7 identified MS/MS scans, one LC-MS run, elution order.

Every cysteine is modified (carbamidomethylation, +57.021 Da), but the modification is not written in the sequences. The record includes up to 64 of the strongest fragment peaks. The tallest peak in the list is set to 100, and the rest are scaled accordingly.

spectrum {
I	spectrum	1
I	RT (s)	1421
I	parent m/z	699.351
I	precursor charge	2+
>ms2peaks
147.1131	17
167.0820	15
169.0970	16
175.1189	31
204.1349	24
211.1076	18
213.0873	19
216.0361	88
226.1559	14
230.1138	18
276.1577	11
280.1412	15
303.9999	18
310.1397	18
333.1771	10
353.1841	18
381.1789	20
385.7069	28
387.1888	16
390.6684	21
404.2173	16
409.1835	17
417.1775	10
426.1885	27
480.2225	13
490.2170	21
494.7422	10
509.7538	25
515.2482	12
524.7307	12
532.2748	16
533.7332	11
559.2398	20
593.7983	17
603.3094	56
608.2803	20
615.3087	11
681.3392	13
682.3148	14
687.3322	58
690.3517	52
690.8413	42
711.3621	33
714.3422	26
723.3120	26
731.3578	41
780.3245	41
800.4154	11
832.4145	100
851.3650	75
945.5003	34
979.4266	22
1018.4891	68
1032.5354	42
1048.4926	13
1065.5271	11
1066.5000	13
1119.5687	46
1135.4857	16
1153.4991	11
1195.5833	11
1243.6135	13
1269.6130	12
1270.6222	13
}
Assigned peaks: 147.1131 (y(1)); 204.1349 (y(2)); 333.1771 (y(3)); 687.3322 (y(7)); 800.4154 (y(8)); 226.1559 (b(2)); 711.3621 (b(6)); 1065.5271 (b(10)); 515.2482 (y(5)-H2O); 1048.4926 (b(10)-NH3); 690.3517 (prec-H2O^2+); 690.8413 (prec-NH3^2+)
Likeliest peptide: KPDQEIPGAEEGK (0.98)
Mods: none; Elemental formula: C59H96N16O23; Source protein: Nuclear autoantigenic sperm protein (NASP, Q2T9P4); Residues: 231-243; Neutral mass: 1396.687 Da
Probable second peptide in the scan: AAHEAQDGAQSSLTQAQQEK (3+), giving 276.1577 (y(2)); 280.1412 (b(3)); 404.2173 (y(3)); 409.1835 (b(4)); 480.2225 (b(5)); 532.2748 (y(4)); 603.3094 (y(5)); 608.2803 (b(6)); 723.3120 (b(7)); 780.3245 (b(8)); 832.4145 (y(7)); 851.3650 (b(9)); 945.5003 (y(8)); 979.4266 (b(10)); 1032.5354 (y(9)); 1119.5687 (y(10))

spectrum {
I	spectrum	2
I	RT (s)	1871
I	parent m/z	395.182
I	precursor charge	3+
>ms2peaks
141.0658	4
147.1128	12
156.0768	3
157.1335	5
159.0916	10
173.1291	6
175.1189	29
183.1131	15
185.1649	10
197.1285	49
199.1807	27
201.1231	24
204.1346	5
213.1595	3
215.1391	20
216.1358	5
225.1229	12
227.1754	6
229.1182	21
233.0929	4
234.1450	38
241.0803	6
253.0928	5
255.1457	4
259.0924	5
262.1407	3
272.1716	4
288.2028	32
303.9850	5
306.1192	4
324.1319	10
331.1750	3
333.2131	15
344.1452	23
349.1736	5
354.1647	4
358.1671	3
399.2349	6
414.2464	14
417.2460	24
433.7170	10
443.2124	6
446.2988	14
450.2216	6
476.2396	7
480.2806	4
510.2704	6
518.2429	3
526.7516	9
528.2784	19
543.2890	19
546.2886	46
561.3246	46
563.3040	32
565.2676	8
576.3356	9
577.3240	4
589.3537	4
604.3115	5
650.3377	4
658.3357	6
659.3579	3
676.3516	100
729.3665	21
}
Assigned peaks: 175.1189 (y(1)); 272.1716 (y(2)); 414.2464 (y(4)); 543.2890 (y(5)); 729.3665 (y(6)); 433.7170 (y(7)^2+); 526.7516 (y(9)^2+); 255.1457 (y(2)-NH3); 159.0916 (imm W)
Likeliest peptide: MADHWEAAPR (0.90)
Mods: none; Elemental formula: C51H74N16O15S; Source protein: YLP motif-containing protein 1 (YLPM1, E1BGC5); Residues: 1982-1991; Neutral mass: 1182.524 Da

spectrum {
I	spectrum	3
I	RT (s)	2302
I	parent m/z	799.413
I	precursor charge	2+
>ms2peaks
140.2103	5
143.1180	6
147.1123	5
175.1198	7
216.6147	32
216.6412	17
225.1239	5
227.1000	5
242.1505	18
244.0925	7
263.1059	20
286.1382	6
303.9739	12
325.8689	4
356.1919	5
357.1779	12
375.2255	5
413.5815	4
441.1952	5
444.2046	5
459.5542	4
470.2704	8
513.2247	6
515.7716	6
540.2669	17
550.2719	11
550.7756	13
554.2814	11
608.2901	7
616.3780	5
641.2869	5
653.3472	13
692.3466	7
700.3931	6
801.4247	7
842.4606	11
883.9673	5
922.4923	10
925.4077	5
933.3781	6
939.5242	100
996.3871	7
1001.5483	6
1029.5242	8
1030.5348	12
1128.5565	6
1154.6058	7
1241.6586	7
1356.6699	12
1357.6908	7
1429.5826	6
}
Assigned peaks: 175.1198 (y(1)); 616.3780 (y(6)); 842.4606 (y(8)); 939.5242 (y(9)); 470.2704 (y(9)^2+); 1154.6058 (y(11)); 1241.6586 (y(12)); 1356.6699 (y(13)); 242.1505 (b(2)); 357.1779 (b(3)); 444.2046 (b(4)); 922.4923 (y(9)-NH3); 225.1239 (b(2)-NH3); 513.2247 (b(5)-H2O); 641.2869 (b(6)-H2O); 244.0925 (int QD)
Likeliest peptide: LQDSSQPPETAAVVR (0.99)
Mods: none; Elemental formula: C67H112N20O25; Source protein: Nucleolar protein 1 (NOP2, F1N3G2); Residues: 688-702; Neutral mass: 1596.811 Da

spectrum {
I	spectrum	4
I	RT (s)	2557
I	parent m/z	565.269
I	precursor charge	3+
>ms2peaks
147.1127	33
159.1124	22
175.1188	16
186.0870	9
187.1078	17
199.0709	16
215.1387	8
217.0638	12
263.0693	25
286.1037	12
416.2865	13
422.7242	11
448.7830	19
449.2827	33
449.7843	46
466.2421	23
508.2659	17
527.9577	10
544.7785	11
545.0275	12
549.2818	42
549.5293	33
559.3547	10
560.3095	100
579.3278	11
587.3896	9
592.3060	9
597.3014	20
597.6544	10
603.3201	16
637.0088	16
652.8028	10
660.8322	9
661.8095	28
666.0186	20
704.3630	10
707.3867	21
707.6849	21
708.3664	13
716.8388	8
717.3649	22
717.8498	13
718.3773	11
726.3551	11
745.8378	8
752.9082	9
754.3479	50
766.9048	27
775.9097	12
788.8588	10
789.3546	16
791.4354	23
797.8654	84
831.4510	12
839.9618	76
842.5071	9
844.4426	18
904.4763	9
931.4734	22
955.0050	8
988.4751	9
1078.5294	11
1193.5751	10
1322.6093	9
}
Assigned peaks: 175.1188 (y(1)); 466.2421 (y(3)); 579.3278 (y(4)); 707.3867 (y(5)); 844.4426 (y(6)); 422.7242 (y(6)^2+); 931.4734 (y(7)); 1193.5751 (y(9)); 1322.6093 (y(10)); 661.8095 (y(10)^2+); 754.3479 (y(12)^2+); 797.8654 (y(13)^2+); 187.1078 (b(2)); 652.8028 (y(10)-H2O^2+); 716.8388 (y(11)-H2O^2+); 745.8378 (y(12)-NH3^2+); 788.8588 (y(13)-H2O^2+); 789.3546 (y(13)-NH3^2+); 159.1124 (a(2))
Likeliest peptide: VSGQEDFSHQLYQR (0.99)
Mods: none; Elemental formula: C73H108N22O25; Source protein: Protein angel homolog 1 (ANGEL1, E1B8C9); Residues: 458-471; Neutral mass: 1692.785 Da

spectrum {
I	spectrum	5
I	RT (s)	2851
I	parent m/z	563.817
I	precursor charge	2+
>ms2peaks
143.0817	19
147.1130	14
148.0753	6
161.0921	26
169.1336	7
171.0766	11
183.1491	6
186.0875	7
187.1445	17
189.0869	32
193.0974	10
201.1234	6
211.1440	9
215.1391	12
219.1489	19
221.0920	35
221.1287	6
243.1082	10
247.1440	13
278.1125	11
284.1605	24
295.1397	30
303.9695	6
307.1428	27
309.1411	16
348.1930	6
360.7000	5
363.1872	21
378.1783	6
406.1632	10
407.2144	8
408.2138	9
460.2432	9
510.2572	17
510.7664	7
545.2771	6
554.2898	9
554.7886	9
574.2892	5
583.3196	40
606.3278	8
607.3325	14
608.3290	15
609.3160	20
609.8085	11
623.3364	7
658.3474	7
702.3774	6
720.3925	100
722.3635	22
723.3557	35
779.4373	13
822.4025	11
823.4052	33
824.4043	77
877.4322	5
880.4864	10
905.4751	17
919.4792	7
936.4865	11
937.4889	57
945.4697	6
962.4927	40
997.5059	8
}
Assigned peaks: 147.1130 (y(1)); 583.3196 (y(6)); 779.4373 (y(8)); 880.4864 (y(9)); 247.1440 (b(2)); 348.1930 (b(3)); 219.1489 (a(2))
Likeliest peptide: FVTPVPGPQGK (0.90)
Mods: none; Elemental formula: C53H83N13O14; Source protein: Zinc finger protein 609 (ZNF609, E1B9Q8); Residues: 74-84; Neutral mass: 1125.619 Da
Probable second peptide in the scan: YGGQPLFSEK (2+), giving 221.0920 (b(2)); 278.1125 (b(3)); 363.1872 (y(3)); 510.2572 (y(4)); 623.3364 (y(5)); 720.3925 (y(6)); 905.4751 (y(8)); 962.4927 (y(9))

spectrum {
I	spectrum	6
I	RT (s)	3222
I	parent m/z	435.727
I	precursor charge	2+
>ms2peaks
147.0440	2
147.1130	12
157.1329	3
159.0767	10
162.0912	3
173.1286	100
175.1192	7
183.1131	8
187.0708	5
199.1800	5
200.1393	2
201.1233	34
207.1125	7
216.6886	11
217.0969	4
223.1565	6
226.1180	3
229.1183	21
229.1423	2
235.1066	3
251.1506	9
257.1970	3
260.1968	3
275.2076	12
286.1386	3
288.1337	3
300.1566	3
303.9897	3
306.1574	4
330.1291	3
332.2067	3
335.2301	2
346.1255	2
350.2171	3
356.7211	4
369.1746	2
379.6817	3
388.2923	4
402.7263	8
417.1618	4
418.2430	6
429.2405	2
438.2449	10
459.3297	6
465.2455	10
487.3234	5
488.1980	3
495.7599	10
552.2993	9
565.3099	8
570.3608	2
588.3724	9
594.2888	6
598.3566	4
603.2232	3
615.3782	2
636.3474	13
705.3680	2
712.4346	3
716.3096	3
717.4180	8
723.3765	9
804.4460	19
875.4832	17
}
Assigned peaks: 175.1192 (y(1)); 418.2430 (y(4)); 565.3099 (y(5)); 636.3474 (y(6)); 723.3765 (y(7)); 235.1066 (b(2)); 705.3680 (y(7)-H2O); 217.0969 (b(2)-H2O); 288.1337 (b(3)-H2O); 207.1125 (a(2))
Likeliest peptide: FSAFSVGR (0.90)
Mods: none; Elemental formula: C40H59N11O11; Source protein: C1QTNF6 protein (C1QTNF6, A7E2Z1); Residues: 131-138; Neutral mass: 869.439 Da
Probable second peptide in the scan: SLLDASEEAIKK (3+), giving 147.1130 (y(1)); 201.1233 (b(2)); 275.2076 (y(2)); 388.2923 (y(3)); 459.3297 (y(4)); 588.3724 (y(5)); 717.4180 (y(6)); 804.4460 (y(7)); 875.4832 (y(8))

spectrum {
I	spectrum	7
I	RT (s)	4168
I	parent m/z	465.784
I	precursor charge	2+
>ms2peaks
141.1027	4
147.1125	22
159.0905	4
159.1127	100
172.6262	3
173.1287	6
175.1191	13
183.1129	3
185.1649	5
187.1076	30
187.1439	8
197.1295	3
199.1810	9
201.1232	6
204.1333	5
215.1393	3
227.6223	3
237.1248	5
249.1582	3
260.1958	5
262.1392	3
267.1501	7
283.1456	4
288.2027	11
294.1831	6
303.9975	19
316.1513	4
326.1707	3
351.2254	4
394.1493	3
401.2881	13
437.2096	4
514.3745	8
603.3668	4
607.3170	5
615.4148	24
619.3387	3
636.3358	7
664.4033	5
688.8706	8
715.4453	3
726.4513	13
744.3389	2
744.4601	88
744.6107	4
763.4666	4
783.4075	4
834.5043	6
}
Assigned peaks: 175.1191 (y(1)); 288.2027 (y(2)); 401.2881 (y(3)); 514.3745 (y(4)); 615.4148 (y(5)); 744.4601 (y(6)); 187.1076 (b(2)); 316.1513 (b(3)); 726.4513 (y(6)-H2O); 159.1127 (a(2)); 187.1439 (int TL-CO); 197.1295 (int TL-H2O); 215.1393 (int TL)
Likeliest peptide: SVETLLLR (0.99)
Mods: none; Elemental formula: C41H75N11O13; Source protein: Complex I assembly factor ACAD9, mitochondrial (ACAD9, A0A3Q1MP25); Residues: 510-517; Neutral mass: 929.553 Da

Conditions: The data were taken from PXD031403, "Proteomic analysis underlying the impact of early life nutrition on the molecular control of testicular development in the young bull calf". Organism: Bos taurus. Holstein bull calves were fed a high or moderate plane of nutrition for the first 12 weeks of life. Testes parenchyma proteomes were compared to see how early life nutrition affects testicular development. Testis tissue homogenized, digested with PreOmics iST kit; label-free DDA on Q Exactive HF-X with M-Class UPLC, C18 column, 85 min gradient. Recorded for this sample: material: testes parenchyma. Digestion protease: trypsin. Fragmentation = HCD.